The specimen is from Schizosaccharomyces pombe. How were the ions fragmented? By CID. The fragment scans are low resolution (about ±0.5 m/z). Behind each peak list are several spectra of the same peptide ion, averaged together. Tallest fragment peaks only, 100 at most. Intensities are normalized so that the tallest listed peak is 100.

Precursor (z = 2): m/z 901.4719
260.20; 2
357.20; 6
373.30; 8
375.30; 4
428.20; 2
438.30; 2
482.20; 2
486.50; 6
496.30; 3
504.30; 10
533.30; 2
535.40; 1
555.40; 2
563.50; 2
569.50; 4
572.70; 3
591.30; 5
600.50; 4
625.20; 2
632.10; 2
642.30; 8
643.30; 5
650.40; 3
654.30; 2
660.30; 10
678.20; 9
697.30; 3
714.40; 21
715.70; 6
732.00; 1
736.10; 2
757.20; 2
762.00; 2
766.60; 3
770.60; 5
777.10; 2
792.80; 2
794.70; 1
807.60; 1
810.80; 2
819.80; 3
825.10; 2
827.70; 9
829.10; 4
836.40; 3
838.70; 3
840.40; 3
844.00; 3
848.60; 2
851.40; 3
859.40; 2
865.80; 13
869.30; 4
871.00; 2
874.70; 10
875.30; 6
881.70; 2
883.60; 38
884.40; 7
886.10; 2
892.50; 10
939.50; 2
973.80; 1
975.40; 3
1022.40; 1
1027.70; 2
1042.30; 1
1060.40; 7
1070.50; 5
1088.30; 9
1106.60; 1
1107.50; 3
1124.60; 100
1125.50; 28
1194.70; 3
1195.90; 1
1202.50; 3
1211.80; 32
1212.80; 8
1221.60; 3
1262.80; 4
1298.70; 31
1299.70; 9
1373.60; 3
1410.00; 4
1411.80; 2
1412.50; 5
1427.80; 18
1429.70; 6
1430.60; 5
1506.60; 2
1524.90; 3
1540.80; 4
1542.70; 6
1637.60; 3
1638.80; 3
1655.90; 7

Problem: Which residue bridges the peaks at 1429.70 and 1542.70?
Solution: Gap: 113.00 | Match: leucine or isoleucine (L/I) | Residue mass: 113.08

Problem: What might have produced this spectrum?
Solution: C[Carbamidomethyl]TIESSPEALNNIILK
ID confidence: very high

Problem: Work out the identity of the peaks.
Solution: 260.20 (y2), 357.20 (b3-H2O), 373.30 (y3), 375.30 (b3), 486.50 (y4), 504.30 (b4), 591.30 (b5), 600.50 (y5), 650.40 (a6), 660.30 (b6-H2O), 678.20 (b6), 714.40 (y6), 757.20 (b7-H2O), 827.70 (y7), 881.70 (y8-NH3), 892.50 (parent-H2O 2+), 975.40 (b9), 1027.70 (y9), 1070.50 (b10-H2O), 1088.30 (b10), 1124.60 (y10), 1125.50 (y10 M+1), 1194.70 (y11-NH3), 1202.50 (b11), 1211.80 (y11), 1212.80 (y11 M+1), 1298.70 (y12), 1299.70 (y12 M+1), 1427.80 (y13), 1429.70 (b13), 1430.60 (b13 M+1), 1524.90 (b14-H2O), 1540.80 (y14), 1542.70 (b14), 1638.80 (b15-NH3), 1655.90 (b15)

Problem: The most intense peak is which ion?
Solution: m/z 1124.60, ion y10, the last 10 residues (PEALNNIILK), charge 1+.

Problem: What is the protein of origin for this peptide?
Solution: L-type lectin-like domain-containing protein C4F6.05c (SPBC4F6.05c, O42707), residues 159 to 174.